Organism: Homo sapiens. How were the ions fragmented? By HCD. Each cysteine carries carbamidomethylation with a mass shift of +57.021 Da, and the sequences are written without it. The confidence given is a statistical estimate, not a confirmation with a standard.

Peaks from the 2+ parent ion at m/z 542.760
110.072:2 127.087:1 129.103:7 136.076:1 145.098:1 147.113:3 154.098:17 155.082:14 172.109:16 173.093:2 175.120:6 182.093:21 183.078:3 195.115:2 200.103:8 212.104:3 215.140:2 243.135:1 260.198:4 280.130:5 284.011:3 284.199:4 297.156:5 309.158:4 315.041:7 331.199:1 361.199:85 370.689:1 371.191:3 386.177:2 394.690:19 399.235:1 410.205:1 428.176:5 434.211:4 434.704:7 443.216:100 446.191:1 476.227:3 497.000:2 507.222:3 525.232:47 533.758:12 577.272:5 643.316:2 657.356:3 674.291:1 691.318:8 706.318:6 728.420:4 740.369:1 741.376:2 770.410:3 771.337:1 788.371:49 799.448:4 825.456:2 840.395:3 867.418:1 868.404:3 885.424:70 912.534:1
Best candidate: QAPPNTDWR
Confidence: probable, 90%
Chemical formula: C47H69N15O15; Measured neutral mass: 1083.505 Da
Fragment matches: 175.120 -> y1 +R, 361.199 -> y2 +W, 476.227 -> y3 +D, 577.272 -> y4 +T, 691.318 -> y5 +N, 788.371 -> y6 +P, 394.690 -> y6++, 885.424 -> y7 +P, 443.216 -> y7++, 200.103 -> b2 +QA, 297.156 -> b3 +P, 674.291 -> y5-NH3, 771.337 -> y6-NH3, 386.177 -> y6-NH3++, 867.418 -> y7-H2O, 868.404 -> y7-NH3, 434.211 -> y7-H2O++, 434.704 -> y7-NH3++, 182.093 -> b2-H2O, 183.078 -> b2-NH3, 280.130 -> b3-NH3, 706.318 -> b7-H2O, 172.109 -> a2, 533.758 -> parent-H2O++, 195.115 -> internal PP, 212.104 -> internal PN, 309.158 -> internal PPN, 410.205 -> internal PPNT, 428.176 -> internal PNTD, 525.232 -> internal PPNTD